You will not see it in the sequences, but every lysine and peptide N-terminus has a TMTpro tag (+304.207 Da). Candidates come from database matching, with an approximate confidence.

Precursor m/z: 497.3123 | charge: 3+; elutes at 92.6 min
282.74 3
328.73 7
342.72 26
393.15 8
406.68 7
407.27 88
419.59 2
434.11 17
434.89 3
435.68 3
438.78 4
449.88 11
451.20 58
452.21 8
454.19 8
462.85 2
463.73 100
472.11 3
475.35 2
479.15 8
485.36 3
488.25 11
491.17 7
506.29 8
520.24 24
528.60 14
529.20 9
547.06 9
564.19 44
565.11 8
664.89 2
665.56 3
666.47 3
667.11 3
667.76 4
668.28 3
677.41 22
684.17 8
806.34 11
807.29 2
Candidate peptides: {"EIHELIK": "99%"}
PTMs: only the fixed ones
Elemental formula: C56[13C]14H118N12[15N]4O18
Intensity explained: 74%
Precursor neutral mass: 1488.915 Da
Labelled peaks: y2^2 = 282.74, b3^2 = 342.72, b4^2 = 407.27, b1 = 434.11, y1 = 451.20, y1 13C = 452.21, b5^2 = 463.73, y5^2 = 472.11, y6^2 = 528.60, b2 = 547.06, y2 = 564.19, y2 13C = 565.11, y3 = 677.41, b3 = 684.17, y4 = 806.34, y4 13C = 807.29

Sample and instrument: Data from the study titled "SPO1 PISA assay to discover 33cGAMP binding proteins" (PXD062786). Sampled organism(s): Bacillus phage SPO1. Sample details: material: phage-infected cell lysate; extract: soluble protein after heat treatment (PISA); multiplexed conditions: buffer control, 3′3′-cGAMP 200 µM, 3′3′-cGG 200 µM; heat gradient 48–58 °C. Protease used: trypsin. Spectra were acquired by CID fragmentation; the instrument was Orbitrap Eclipse. Fragment masses are of low resolution, good to about 0.5 m/z.